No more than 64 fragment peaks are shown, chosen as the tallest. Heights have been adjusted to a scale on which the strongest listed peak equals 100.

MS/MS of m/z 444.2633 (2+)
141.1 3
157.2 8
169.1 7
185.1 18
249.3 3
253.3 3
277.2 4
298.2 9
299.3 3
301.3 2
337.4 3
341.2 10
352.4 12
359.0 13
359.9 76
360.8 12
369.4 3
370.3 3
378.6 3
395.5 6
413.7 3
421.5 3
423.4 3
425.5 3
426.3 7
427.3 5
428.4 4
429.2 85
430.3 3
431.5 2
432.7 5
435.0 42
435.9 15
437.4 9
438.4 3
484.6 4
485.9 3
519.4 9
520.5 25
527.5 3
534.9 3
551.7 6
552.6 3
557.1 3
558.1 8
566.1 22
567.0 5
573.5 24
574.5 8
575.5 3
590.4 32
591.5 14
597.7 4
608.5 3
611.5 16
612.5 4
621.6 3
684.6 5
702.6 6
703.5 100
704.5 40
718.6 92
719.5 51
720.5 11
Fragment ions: 519.4 y5; 590.4 y6; 703.5 y7; 352.4 y7++; 185.1 b2; 298.2 b3; 369.4 b4; 157.2 a2; 435.0 parent-H2O++; 591.5 y6 M+1; 704.5 y7 M+1
Shortlist:
* ALLADLSGK: 0.95
Modifications: none
Molecular formula: C39H70N10O13
Theoretical neutral mass: 886.5124 Da
Precursor mass error: -0.4 ppm
Intensity explained: 32%
Bonds covered: 3 of 8
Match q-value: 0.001
Order not fixed by the main ion series: A1-L2, D5-K9

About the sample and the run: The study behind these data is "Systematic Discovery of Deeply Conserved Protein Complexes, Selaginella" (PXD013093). Sample from Selaginella moellendorffii. Experimental condition: run type: fraction series; material: green tissue; extract: native protein extract, size exclusion chromatography; fraction: SEC fraction 04. The digest was prepared with trypsin. Instrument of acquisition: Orbitrap Fusion Lumos. Low-resolution MS/MS; allow 0.5 m/z on fragment masses.